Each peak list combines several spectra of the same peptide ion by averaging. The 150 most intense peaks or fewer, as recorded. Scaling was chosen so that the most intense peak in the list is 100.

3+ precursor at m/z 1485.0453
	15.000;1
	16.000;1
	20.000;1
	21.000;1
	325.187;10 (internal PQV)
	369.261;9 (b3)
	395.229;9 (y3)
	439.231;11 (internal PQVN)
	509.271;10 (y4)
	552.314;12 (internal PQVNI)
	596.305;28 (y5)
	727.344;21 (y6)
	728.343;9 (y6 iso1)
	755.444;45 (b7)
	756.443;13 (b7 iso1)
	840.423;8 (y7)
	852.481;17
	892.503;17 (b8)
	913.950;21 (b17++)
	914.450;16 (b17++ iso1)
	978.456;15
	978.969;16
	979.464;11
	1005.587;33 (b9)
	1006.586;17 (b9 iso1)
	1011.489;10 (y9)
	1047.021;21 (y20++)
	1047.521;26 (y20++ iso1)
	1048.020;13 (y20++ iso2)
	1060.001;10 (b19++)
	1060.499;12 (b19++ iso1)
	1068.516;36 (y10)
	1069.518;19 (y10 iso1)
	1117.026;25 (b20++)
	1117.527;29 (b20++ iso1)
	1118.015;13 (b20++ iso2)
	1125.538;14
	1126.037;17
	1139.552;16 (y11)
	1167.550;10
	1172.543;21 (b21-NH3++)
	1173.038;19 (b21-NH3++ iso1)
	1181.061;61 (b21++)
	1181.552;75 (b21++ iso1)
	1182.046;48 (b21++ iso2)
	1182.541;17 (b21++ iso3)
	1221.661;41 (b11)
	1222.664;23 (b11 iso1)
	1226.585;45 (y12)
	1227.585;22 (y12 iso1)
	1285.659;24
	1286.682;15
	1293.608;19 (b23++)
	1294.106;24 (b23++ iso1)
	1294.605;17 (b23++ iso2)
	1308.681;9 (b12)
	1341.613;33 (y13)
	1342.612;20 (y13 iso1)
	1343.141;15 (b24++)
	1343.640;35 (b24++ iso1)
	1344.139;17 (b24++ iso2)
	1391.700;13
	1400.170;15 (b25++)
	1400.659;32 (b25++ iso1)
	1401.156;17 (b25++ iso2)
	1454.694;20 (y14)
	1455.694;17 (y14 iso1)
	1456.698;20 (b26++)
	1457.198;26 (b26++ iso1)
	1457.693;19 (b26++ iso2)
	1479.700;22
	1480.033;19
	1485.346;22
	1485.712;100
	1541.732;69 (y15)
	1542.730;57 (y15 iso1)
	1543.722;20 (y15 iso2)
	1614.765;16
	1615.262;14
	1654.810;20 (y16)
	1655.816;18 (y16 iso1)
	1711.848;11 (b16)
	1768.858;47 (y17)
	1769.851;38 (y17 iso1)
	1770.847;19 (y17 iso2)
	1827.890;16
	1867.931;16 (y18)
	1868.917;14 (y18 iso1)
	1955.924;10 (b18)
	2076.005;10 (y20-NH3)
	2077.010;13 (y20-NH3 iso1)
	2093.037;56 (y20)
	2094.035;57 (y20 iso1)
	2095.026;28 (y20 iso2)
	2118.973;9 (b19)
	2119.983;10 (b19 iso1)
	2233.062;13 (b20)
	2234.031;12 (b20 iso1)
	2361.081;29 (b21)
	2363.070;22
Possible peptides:
1. RVILTGDHITDSTSSQDEYNQPQVNISLDSAGGNIMSNFTK (prob. 0.99)
Formula: C187H298N54O70S | Bonds covered: 27 of 40 | Order not fixed by the main ion series: R1-I3, L4-D7, T10-D11, T13-Q16, P22-Q23, G33-N34, F39-K41

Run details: Derived from Escherichia coli. These are HCD spectra.